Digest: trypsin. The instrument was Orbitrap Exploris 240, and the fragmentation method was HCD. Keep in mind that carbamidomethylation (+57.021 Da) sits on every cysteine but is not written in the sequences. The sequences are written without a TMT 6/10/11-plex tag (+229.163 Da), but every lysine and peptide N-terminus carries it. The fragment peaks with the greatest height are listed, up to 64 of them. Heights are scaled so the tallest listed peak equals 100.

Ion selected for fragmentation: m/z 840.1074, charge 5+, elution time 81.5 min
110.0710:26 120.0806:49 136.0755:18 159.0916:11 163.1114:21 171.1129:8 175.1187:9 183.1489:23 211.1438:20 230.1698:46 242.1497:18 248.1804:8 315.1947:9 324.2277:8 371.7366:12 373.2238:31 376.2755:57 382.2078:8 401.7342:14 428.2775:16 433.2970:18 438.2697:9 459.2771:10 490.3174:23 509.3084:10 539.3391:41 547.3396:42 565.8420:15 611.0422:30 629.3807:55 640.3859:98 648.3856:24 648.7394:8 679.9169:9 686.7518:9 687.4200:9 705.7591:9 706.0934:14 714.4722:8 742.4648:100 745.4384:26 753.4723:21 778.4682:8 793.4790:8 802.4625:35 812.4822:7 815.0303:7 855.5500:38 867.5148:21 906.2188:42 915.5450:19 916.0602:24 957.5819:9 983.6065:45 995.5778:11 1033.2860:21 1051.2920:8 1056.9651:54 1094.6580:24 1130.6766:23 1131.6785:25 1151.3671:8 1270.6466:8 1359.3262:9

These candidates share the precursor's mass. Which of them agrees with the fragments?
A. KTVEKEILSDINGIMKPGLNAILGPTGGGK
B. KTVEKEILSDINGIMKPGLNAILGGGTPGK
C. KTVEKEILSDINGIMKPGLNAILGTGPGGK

Selected: A, KTVEKEILSDINGIMKPGLNAILGPTGGGK. Count of matched b and y ions: 22 for A, 19 for B and 20 for C.

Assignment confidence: 99%
Peaks accounted for: 376.2755 y1, 433.2970 y2, 490.3174 y3, 547.3396 y4, 648.3856 y5, 745.4384 y6, 373.2238 y6++, 802.4625 y7, 401.7342 y7++, 915.5450 y8, 815.0303 b8++, 916.0602 b10++, 611.0422 b10+++, 648.7394 b11+++, 686.7518 b12+++, 705.7591 b13+++, 906.2188 b16+++, 957.5819 b18+++, 1033.2860 b20+++, 1056.9651 b21+++, 1094.6580 b22+++, 1151.3671 b24+++, 382.2078 int(PGLN), 687.4200 int(TVEK), 230.1698 cleaved tag, 706.0934 b13+++ isotope